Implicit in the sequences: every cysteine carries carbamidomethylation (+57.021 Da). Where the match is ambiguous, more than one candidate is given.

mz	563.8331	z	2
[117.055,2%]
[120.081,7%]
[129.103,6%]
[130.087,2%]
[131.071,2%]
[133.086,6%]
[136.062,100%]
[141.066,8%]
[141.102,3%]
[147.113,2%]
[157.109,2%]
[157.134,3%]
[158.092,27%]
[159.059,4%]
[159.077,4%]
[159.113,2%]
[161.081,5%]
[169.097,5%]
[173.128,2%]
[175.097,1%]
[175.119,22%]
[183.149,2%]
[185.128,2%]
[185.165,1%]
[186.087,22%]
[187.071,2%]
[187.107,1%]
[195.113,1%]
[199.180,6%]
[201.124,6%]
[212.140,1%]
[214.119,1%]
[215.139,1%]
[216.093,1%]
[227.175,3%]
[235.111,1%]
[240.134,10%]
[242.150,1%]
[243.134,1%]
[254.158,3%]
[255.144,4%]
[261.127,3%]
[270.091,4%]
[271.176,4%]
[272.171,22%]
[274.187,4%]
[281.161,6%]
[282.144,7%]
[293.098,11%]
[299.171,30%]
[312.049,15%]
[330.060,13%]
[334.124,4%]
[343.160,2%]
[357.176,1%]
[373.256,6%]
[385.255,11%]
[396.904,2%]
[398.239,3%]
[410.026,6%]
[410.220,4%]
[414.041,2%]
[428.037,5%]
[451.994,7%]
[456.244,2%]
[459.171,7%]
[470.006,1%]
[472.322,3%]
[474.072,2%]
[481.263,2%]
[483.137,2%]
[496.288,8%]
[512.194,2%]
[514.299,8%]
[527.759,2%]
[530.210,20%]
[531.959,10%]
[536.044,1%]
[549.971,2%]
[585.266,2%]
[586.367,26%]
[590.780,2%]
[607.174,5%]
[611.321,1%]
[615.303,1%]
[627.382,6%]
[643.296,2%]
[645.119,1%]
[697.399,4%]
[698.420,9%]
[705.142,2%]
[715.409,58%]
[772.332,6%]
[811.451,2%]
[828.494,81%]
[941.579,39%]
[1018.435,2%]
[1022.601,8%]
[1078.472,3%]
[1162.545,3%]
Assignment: NALLENVVVR (prob. 99%)
Modifications: none | Elemental formula: C49H87N15O15 | Error: +0.9 ppm | Explained intensity: 46% | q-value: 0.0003
Matched peaks:
m/z 157.109: y1-H2O
m/z 157.134: int. AL-CO
m/z 158.092: a2
m/z 175.119: y1
m/z 185.128: int. AL
m/z 186.087: b2
m/z 199.180: int. LL-CO
m/z 214.119: int. NV
m/z 215.139: int. LE-CO
m/z 227.175: int. LL
m/z 243.134: int. LE
m/z 271.176: a3
m/z 274.187: y2
m/z 281.161: b3-H2O
m/z 282.144: b3-NH3
m/z 299.171: b3
m/z 343.160: int. ENV
m/z 357.176: int. LEN
m/z 373.256: y3
m/z 456.244: int. LENV
m/z 472.322: y4
m/z 586.367: y5
m/z 697.399: y6-H2O
m/z 715.409: y6
m/z 828.494: y7
m/z 941.579: y8

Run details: Protease for the digest: trypsin.